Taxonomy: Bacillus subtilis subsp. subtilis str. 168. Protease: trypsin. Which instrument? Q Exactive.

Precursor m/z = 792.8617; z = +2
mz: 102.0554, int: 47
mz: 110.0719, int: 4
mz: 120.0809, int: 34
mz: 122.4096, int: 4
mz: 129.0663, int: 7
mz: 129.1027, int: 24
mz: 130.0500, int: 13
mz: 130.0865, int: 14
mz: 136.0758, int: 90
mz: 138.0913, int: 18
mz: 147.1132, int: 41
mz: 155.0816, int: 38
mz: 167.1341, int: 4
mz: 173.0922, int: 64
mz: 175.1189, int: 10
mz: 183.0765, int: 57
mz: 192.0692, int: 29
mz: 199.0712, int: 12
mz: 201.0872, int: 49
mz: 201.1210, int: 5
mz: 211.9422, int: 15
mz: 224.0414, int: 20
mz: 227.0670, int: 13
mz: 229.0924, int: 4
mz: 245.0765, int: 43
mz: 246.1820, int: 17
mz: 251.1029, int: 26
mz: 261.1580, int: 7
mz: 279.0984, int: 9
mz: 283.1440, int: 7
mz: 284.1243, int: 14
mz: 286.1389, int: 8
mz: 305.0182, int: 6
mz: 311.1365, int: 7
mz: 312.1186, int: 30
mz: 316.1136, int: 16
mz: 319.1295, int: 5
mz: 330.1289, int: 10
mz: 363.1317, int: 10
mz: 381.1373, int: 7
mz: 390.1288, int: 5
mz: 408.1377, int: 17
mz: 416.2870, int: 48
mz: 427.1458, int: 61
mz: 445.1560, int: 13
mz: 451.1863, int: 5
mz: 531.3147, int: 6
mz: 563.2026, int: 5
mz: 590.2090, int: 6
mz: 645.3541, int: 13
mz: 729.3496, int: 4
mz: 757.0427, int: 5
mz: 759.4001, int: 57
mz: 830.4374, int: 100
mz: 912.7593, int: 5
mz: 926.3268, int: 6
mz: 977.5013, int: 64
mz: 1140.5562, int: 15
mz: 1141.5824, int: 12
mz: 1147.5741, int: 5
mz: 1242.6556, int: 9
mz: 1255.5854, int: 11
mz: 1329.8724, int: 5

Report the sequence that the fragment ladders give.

Neutral mass 1583.709 Da (precursor m/z 792.8617, 2+).

Reading from the C-terminal end, the y series starts at water plus a proton (19.018):
y1 147.1132: +128.0954 = K
y2 246.1820: +99.0688 = V
y4 416.2870: +170.1050 = possibly A + V, or G + L/I (order not shown)
y5 531.3147: +115.0277 = D
y6 645.3541: +114.0394 = N
y7 759.4001: +114.0460 = N
y8 830.4374: +71.0373 = A
y9 977.5013: +147.0639 = F
y10 1140.5562: +163.0549 = Y
y11 1255.5854: +115.0292 = D
MH+ exceeds the last y ion by 329.13, corresponding to a stretch that the mass alone does not identify

b ions read from the N-terminal end; the starting point is a proton (1.007):
b2 201.0872: +200.0799 = possibly A + E, or C + P (order not shown)
b3 330.1289: +129.0417 = E
b4 445.1560: +115.0271 = D

These steps get as far as [gap 200.0799]EDYFANND[gap 170.1050]VK, leaving the gaps open.

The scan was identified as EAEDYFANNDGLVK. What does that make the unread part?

200.0799 = EA (calculated 200.080)
170.1050 = GL (calculated 170.106)
Peptide mass: 1583.710 Da (calculated).

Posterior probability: 0.99
Peak labels:
ion	m/z
y1	147.1132
y2	246.1820
y4	416.2870
y5	531.3147
y6	645.3541
y7	759.4001
y8	830.4374
y9	977.5013
y10	1140.5562
y11	1255.5854
b2	201.0872
b3	330.1289
b4	445.1560
y1-H2O	129.1027
y1-NH3	130.0865
b2-H2O	183.0765
b3-H2O	312.1186
b4-H2O	427.1458
b5-H2O	590.2090
a1	102.0554
a2	173.0922
ED-H2O internal	227.0670
NN internal	229.0924
ED internal	245.0765
DY-CO internal	251.1029
DY internal	279.0984
YF-CO internal	283.1440
DGL internal	286.1389
YF internal	311.1365
AED internal	316.1136
EDY-H2O internal	390.1288
EDY internal	408.1377
F immonium	120.0809
Y immonium	136.0758